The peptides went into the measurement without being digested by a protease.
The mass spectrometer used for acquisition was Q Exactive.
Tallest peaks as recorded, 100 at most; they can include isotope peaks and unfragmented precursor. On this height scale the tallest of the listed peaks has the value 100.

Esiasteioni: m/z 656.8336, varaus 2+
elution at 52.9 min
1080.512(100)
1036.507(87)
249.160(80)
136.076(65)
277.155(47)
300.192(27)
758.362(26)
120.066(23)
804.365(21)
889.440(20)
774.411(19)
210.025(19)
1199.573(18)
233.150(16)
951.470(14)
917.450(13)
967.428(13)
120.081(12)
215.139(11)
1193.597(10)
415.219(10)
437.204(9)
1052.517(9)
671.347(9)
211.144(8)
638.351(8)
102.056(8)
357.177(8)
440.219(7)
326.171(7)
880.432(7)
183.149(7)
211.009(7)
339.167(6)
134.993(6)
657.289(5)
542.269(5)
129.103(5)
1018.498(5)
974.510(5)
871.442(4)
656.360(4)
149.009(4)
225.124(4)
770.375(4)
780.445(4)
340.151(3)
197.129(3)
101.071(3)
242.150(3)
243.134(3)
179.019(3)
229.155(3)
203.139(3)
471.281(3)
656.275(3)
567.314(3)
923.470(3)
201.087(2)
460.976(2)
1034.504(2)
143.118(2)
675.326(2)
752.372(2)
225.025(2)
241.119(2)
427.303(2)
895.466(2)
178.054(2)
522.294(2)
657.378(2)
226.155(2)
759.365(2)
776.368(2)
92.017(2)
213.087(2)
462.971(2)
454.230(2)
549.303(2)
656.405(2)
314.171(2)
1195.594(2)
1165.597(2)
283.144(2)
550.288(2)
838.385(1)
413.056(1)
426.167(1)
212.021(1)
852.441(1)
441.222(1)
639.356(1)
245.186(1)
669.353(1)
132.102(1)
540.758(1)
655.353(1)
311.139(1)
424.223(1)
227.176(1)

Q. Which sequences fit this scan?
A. IYFDGRGAAELT
Conf.: secure
Lower-ranked matches: none

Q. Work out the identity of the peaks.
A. 120.066 y1; 233.150 y2; 774.411 y8; 889.440 y9; 1036.507 y10; 1199.573 y11; 277.155 b2; 424.223 b3; 752.372 b6; 880.432 b8; 951.470 b9; 1080.512 b10; 540.758 b10++; 1193.597 b11; 102.056 y1-H2O; 215.139 y2-H2O; 415.219 y4-H2O; 1018.498 y10-H2O; 249.160 a2; 852.441 a8; 923.470 a9; 1052.517 a10; 1165.597 a11; 201.087 internal-AE; 225.124 internal-EL-H2O; 243.134 internal-EL; 283.144 internal-YF-CO; 311.139 internal-YF; 314.171 internal-AEL; 426.167 internal-YFD; 120.081 F immonium; 136.076 Y immonium

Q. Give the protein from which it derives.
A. NEDD8 carrier protein (GEV33_012098, A0A8J6H9W8), residues 931 to 942.